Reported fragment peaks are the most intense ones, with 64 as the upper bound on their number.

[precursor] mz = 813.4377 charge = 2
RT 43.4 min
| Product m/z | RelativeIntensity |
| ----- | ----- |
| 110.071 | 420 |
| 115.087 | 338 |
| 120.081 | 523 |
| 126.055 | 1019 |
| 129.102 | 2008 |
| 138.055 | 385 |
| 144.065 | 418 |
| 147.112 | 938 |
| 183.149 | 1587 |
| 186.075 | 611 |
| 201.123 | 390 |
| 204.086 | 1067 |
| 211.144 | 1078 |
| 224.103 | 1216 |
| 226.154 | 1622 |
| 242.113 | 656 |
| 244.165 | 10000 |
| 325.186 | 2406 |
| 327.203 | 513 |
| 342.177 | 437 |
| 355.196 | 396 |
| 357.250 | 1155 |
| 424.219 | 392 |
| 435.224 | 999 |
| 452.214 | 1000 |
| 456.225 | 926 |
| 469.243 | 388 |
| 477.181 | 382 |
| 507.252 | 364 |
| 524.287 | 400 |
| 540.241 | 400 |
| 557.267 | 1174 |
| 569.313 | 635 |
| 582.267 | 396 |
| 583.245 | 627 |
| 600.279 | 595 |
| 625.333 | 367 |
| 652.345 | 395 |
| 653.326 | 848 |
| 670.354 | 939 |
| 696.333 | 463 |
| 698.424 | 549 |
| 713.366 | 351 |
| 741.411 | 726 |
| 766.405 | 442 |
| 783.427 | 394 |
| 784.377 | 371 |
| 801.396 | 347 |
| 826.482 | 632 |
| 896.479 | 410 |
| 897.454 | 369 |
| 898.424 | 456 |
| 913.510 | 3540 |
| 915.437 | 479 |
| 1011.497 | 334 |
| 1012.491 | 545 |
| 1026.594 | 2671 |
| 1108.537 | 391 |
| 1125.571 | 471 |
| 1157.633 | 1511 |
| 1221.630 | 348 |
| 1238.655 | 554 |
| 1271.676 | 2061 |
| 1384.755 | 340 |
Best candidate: GSPLNMLSQNNLIPK
Reliability: high
Mods: none
Molecular formula: C70H120N20O22S
Monoisotopic mass: 1624.8607 Da
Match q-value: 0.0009
Observed mass: 1624.861 Da
Residues the ladder does not order: G1-S2, N10-L12
Peak identities: 129.102 (y1-18); 147.112 (y1); 183.149 (internal-PL-28); 201.123 (internal-LS); 211.144 (internal-PL); 224.103 (b3-18); 226.154 (y2-18); 242.113 (b3); 244.165 (y2); 325.186 (internal-PLN); 327.203 (a4); 342.177 (internal-NNL); 355.196 (b4); 357.250 (y3); 452.214 (b5-17); 456.225 (internal-PLNM); 469.243 (b5); 569.313 (internal-PLNML); 582.267 (b6-18); 600.279 (b6); 696.333 (b7-17); 698.424 (y6); 713.366 (b7); 741.411 (y13(2+)); 826.482 (y7); 896.479 (y8-17); 913.510 (y8); 1026.594 (y9); 1157.633 (y10); 1271.676 (y11); 1384.755 (y12)

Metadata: Organism: Diaphorina citri. Peptides extracted with phenol, chloroform/methanol or TCA/acetone methods, separated by centrifugal ultrafiltration, desalted, and analysed by high-resolution LC-MS/MS on an Orbitrap Fusion Lumos. No protease digestion was performed before the peptides were measured. Acquired on Orbitrap Fusion Lumos.